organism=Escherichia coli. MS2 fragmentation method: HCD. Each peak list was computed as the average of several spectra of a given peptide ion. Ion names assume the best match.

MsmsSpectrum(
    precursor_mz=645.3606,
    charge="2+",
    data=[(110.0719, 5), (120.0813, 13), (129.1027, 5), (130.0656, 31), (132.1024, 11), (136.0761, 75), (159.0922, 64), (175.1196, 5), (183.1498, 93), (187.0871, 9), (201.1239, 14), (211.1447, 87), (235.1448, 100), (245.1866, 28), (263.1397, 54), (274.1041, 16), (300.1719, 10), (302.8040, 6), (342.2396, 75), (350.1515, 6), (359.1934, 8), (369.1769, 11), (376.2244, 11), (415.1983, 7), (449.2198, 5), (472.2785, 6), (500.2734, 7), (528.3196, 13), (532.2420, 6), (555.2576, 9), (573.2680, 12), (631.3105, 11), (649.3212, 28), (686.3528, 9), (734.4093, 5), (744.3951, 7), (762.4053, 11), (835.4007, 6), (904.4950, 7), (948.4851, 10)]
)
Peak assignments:
m/z 132.1024: y1
m/z 245.1866: y2
m/z 342.2396: y3
m/z 528.3196: y4
m/z 263.1397: b2
m/z 376.2244: b3
m/z 649.3212: b6
m/z 762.4053: b7
m/z 948.4851: b8
m/z 631.3105: b6-H2O
m/z 744.3951: b7-H2O
m/z 235.1448: a2
m/z 734.4093: a7
m/z 183.1498: internal PL-CO
m/z 201.1239: internal LS
m/z 211.1447: internal PL
m/z 274.1041: internal SAD
m/z 300.1719: internal IW
m/z 415.1983: internal DIW
m/z 136.0761: imm. Y
m/z 159.0922: imm. W
Match: YVLSADIWPLL
Probability: 0.99
Formula: C64H96N12O16
Monoisotopic mass: 1288.7067 Da
Intensity explained: 81%
Protein's organism: Escherichia coli